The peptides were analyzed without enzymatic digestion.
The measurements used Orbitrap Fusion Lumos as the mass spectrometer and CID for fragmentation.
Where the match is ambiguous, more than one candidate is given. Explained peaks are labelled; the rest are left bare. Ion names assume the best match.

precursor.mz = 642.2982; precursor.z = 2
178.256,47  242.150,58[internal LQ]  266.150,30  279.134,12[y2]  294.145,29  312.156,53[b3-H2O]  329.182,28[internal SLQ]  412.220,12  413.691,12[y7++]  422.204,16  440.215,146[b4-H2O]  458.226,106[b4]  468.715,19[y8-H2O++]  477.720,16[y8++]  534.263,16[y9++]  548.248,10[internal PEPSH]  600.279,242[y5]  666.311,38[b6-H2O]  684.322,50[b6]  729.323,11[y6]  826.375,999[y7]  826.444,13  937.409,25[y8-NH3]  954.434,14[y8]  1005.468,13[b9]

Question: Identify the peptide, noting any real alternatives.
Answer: ESLQPEPSHPY
ID confidence: secure, 99%
Other candidates: none close